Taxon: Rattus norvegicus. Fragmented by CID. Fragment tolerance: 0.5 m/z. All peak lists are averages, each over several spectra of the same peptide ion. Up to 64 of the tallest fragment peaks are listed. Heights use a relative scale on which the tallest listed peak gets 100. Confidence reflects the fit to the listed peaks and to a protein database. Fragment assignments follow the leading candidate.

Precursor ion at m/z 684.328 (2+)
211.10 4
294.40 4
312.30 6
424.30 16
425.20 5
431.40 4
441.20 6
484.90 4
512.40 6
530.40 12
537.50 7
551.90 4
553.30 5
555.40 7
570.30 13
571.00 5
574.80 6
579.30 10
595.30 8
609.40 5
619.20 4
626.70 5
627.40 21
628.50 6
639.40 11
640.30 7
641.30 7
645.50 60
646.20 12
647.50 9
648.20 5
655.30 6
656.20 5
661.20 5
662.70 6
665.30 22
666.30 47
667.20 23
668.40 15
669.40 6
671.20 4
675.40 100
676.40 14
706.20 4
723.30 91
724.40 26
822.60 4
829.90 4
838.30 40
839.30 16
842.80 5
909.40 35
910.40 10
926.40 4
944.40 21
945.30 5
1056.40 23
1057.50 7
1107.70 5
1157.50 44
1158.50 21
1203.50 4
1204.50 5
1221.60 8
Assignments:
- b2, 211.10
- b3, 312.30
- y3, 424.30
- y3 M+1, 425.20
- a4, 431.40
- b4-H2O, 441.20
- b5-H2O, 512.40
- b5, 530.40
- y10-H2O 2+, 570.30
- y10 2+, 579.30
- b6, 645.50
- prec-H2O 2+, 675.40
- y6-NH3, 706.20
- y6, 723.30
- y7, 838.30
- y7 M+1, 839.30
- y8, 909.40
- y8 M+1, 910.40
- b9-H2O, 926.40
- b9, 944.40
- b9 M+1, 945.30
- y9, 1056.40
- y9 M+1, 1057.50
- y10, 1157.50
- y10 M+1, 1158.50
- b11-H2O, 1203.50
- b11-NH3, 1204.50
- b11, 1221.60
Candidate peptides:
1. PLTFADPSDYNK	confident, 99%
PTMs: none
Molecular formula: C62H90N14O21
Calculated monoisotopic mass: 1366.6405 Da
Matched intensity: 63%
Source protein: Aconitate hydratase, mitochondrial (Aco2, Q9ER34)
Organism: Rattus norvegicus
Order not shown by the fragments: P1-L2, P7-D9, Y10-N11